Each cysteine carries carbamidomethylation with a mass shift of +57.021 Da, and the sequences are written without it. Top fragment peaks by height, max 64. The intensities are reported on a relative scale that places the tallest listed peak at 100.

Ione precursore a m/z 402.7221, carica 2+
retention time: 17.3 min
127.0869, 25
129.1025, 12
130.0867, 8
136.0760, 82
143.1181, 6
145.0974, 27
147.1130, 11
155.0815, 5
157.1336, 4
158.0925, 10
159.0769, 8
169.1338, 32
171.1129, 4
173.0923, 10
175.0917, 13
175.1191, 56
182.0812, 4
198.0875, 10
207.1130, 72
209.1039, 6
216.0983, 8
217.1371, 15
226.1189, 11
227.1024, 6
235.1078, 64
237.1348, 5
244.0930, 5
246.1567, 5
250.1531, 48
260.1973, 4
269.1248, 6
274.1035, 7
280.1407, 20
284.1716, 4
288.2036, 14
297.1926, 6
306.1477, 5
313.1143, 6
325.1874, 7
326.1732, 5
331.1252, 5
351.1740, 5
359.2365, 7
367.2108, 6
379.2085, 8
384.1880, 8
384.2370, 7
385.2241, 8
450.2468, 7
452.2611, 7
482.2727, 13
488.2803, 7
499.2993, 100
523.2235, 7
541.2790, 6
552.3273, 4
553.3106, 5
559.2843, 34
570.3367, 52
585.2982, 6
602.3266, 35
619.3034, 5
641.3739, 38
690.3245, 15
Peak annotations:
175.1191  y1
499.2993  y5
250.1531  y5^2
570.3367  y6
641.3739  y7
235.1078  b2
306.1477  b3
158.0925  y1-NH3
384.2370  y4-H2O
385.2241  y4-NH3
482.2727  y5-NH3
553.3106  y6-NH3
207.1130  a2
127.0869  internal PG-CO
143.1181  internal AV-CO
155.0815  internal PG
171.1129  internal AV
226.1189  internal APG
325.1874  internal PGAV
136.0760  imm. Y
Peptide call: YAAPGAVR [0.95]
PTMs: none
Precursor mass error: +0.8 ppm
Explained intensity: 59%
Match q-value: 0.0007
Stretches of unproven order: P4-V7

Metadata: The specimen is from Moorella thermoacetica ATCC 39073. Experimental condition: strain: ATCC 39073. The protease here was trypsin. Mass spectrometer: Orbitrap Fusion Lumos. Fragmentation method: HCD.